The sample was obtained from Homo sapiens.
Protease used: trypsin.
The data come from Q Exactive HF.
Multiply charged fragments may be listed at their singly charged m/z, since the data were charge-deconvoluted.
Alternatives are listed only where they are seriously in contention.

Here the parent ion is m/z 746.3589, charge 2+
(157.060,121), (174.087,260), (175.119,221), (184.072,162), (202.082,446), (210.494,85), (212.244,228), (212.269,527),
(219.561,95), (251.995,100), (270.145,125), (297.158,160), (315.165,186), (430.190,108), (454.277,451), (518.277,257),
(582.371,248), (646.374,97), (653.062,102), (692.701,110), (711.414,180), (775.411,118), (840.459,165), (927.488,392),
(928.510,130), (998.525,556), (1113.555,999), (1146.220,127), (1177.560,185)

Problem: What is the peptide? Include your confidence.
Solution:
- NSIDASEEKPVM[+15.9949]R (very strong, 99%)

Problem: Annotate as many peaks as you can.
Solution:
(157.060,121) unknown, (174.087,260) a2, (175.119,221) y1, (184.072,162) b2-H2O, (202.082,446) b2, (210.494,85) unknown, (212.244,228) unknown, (212.269,527) unknown,
(219.561,95) unknown, (251.995,100) unknown, (270.145,125) unknown, (297.158,160) b3-H2O, (315.165,186) b3, (430.190,108) b4, (454.277,451) y4-CH4SO, (518.277,257) y4,
(582.371,248) y5-CH4SO, (646.374,97) y5, (653.062,102) unknown, (692.701,110) unknown, (711.414,180) y6-CH4SO, (775.411,118) y6, (840.459,165) y7-CH4SO, (927.488,392) y8-CH4SO,
(928.510,130) unknown, (998.525,556) y9-CH4SO, (1113.555,999) y10-CH4SO, (1146.220,127) unknown, (1177.560,185) y10

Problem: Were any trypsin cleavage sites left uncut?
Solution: None present.